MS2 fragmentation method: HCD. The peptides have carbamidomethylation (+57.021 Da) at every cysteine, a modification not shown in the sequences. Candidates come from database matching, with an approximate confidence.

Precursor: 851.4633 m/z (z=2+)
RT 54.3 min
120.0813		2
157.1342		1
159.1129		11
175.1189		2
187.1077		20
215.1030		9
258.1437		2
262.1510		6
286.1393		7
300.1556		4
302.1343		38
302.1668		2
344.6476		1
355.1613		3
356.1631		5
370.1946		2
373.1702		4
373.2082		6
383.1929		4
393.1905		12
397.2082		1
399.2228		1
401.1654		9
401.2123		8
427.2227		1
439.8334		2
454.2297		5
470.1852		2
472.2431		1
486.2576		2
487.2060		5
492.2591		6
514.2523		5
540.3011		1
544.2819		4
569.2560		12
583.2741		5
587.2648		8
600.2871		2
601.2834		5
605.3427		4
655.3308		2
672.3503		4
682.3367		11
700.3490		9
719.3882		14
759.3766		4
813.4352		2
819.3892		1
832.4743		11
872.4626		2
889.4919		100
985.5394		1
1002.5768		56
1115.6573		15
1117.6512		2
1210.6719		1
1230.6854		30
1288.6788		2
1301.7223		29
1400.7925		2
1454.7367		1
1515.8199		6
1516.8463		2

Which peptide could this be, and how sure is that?
SVDVADLIGLNLVMSR
Assignment confidence: secure

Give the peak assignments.
159.1129 a2; 175.1189 y1; 187.1077 b2; 215.1030 VD internal; 262.1510 y2; 286.1393 DVA internal; 300.1556 ADL internal; 302.1343 b3; 383.1929 b4-H2O; 393.1905 y3; 399.2228 VADL internal; 401.1654 DVAD internal; 454.2297 b5-H2O; 472.2431 b5; 492.2591 y4; 569.2560 b6-H2O; 587.2648 b6; 605.3427 y5; 682.3367 b7-H2O; 700.3490 b7; 719.3882 y6; 813.4352 b8; 832.4743 y7; 872.4626 y8-NH3; 889.4919 y8; 1002.5768 y9; 1115.6573 y10; 1210.6719 b12; 1230.6854 y11; 1301.7223 y12; 1400.7925 y13; 1515.8199 y14

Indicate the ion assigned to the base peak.
Assignment for m/z 889.4919: y8, i.e. the last 8 residues (GLNLVMSR), charge 1+.